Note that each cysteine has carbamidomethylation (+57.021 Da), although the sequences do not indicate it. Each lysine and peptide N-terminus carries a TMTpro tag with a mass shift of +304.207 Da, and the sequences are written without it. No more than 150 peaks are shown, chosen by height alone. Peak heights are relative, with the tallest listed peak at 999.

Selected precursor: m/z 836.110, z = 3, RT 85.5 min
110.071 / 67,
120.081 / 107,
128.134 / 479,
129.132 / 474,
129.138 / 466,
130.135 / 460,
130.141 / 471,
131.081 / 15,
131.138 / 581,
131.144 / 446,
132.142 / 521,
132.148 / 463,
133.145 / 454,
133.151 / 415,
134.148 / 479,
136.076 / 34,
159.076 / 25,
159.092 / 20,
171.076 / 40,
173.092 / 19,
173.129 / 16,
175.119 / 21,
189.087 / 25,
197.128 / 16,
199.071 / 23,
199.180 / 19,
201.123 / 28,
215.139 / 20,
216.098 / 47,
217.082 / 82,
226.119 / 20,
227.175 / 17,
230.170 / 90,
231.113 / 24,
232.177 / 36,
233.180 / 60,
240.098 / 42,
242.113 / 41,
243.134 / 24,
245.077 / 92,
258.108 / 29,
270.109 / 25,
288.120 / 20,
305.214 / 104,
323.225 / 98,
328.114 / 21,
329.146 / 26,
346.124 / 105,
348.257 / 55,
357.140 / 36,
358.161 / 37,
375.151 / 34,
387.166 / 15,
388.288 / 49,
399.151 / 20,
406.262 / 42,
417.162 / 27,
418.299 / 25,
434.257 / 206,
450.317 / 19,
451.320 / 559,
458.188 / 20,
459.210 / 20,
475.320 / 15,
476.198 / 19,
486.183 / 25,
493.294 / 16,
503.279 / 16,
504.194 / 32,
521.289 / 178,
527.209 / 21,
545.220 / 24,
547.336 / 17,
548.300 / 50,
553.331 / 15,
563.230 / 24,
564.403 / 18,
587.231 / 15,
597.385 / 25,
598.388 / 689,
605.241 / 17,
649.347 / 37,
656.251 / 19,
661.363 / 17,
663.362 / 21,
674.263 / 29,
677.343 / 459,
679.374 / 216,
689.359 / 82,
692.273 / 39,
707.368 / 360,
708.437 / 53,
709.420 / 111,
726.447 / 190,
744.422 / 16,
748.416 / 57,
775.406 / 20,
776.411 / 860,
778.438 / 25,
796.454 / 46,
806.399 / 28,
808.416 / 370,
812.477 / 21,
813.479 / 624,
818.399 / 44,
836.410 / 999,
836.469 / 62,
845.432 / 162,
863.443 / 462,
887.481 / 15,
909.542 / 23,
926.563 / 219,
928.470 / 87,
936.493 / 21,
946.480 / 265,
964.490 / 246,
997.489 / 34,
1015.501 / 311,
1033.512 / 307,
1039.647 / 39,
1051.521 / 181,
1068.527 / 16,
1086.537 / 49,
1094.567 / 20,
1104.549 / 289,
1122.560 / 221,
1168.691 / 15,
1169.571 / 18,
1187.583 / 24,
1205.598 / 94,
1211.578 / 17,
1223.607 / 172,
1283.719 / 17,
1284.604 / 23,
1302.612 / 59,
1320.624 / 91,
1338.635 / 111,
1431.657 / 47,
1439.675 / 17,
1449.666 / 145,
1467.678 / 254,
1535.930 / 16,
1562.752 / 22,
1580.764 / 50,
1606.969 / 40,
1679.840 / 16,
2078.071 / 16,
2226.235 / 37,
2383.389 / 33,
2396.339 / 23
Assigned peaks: y1 +K (451.320) | y2 +F (598.388) | y3 +Q (726.447) | y4 +S (813.479) | y5 +L (926.563) | y6 +L (1039.647) | y7 +E (1168.691) | y8 +D (1283.719) | b1 +E (434.257) | b2 +N (548.300) | b3 +E (677.343) | b4 +V (776.411) | b5 +S (863.443) | b6 +T (964.490) | b7 +S (1051.521) | b8 +A (1122.560) | b9 +T (1223.607) | b10 +D (1338.635) | b11 +E (1467.678) | b12 +L (1580.764) | y3-H2O (708.437) | y3-NH3 (709.420) | y4-NH3 (796.454) | y5-NH3 (909.542) | b5-H2O (845.432) | b6-H2O (946.480) | b7-H2O (1033.512) | b8-H2O (1104.549) | b9-H2O (1205.598) | b10-H2O (1320.624) | b11-H2O (1449.666) | b12-H2O (1562.752) | a1 (406.262) | a3 (649.347) | a4 (748.416) | a6 (936.493) | a8 (1094.567) | a11 (1439.675) | int. SA-CO (131.081) | int. SA (159.076) | int. ST-H2O (171.076) | int. AT (173.092) | int. LS-CO (173.129) | int. ST (189.087) | int. TD-H2O (199.071) | int. LL-CO (199.180) | int. LS (201.123) | int. EL-CO (215.139) | int. SQ (216.098) | int. TD (217.082) | int. LL (227.175) | int. EL (243.134) | int. DE (245.077) | int. ATD-H2O (270.109) | int. ATD (288.120) | int. TDE-H2O (328.114) | int. TDE (346.124) | int. DEL (358.161) | int. SATD (375.151) | int. ATDE (417.162) | int. TDEL (459.210) | F immonium (120.081) | cleaved tag (305.214) | reporter (128.134) | reporter (129.132) | reporter (129.138) | reporter (130.135) | reporter (130.141) | reporter (131.138) | reporter (131.144) | reporter (132.142) | reporter (132.148) | reporter (133.145) | reporter (133.151) | reporter (134.148)
Peptide call: ENEVSTSATDELLSQFK (99%)
Elemental formula: C96[13C]14H178N22[15N]4O39; Share of listed intensity explained: 75%; Backbone bonds with an ion: 16 of 16; Protein: Chromodomain helicase DNA binding protein 2 (Chd2, A0A0G2KA92); Position in protein: 1019-1035; Precursor neutral mass: 2505.308 Da

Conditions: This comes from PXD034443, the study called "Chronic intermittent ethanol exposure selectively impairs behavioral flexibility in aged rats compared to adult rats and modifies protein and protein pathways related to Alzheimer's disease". Organism: Rattus norvegicus. The sample: material: hippocampus; time: aged (70 weeks old at start); tmt mix: ethanol gavage and water gavage rats; fraction: 20. Protease for the digest: trypsin. The experiment used Q Exactive HF as its mass spectrometer.